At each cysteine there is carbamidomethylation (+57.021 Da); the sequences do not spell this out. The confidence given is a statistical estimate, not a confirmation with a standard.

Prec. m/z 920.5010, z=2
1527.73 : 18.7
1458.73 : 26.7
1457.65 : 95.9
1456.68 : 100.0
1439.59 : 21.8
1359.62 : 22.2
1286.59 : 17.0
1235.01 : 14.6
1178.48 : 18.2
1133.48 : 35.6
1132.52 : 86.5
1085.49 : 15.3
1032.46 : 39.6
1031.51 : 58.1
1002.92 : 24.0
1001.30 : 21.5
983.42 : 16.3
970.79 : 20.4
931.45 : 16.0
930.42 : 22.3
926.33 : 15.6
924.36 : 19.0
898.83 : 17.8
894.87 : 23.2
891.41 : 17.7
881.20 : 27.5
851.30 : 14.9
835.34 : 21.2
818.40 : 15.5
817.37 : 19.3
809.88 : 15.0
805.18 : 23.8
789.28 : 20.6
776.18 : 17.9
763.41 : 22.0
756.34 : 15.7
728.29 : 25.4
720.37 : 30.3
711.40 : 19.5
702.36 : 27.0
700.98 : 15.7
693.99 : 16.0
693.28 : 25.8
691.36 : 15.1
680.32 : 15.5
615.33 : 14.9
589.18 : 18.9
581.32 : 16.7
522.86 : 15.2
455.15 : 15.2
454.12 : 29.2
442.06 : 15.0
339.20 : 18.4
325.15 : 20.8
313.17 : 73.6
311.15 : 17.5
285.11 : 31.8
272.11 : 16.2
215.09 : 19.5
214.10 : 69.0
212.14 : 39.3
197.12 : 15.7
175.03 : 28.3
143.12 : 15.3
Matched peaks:
* 175.03 = y1
* 197.12 = b2-NH3
* 214.10 = b2
* 285.11 = a3
* 313.17 = b3
* 589.18 = y5
* 680.32 = a7 or y12++
* 691.36 = b7-NH3
* 702.36 = y6
* 930.42 = y8
* 931.45 = y8 isotope
* 1031.51 = y9
* 1032.46 = y9 isotope
* 1132.52 = y10
* 1133.48 = y10 isotope
* 1359.62 = y12
* 1456.68 = y13
* 1457.65 = y13 isotope
* 1527.73 = y14
Best match: VNVAPNLTTNNLTAIER (prob. 0.99)
PTMs: none
Precursor mass error: +1.3 ppm
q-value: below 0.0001
Residues whose order the peaks leave open: V1-N2, N6-L7, T13-E16

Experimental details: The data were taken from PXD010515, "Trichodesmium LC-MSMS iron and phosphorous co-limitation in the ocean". The sample material stems from Trichodesmium erythraeum IMS101. The sample: strain: IMS101. Cleaved with trypsin. Data acquired on Orbitrap Fusion. Fragment tolerance: 0.5 m/z.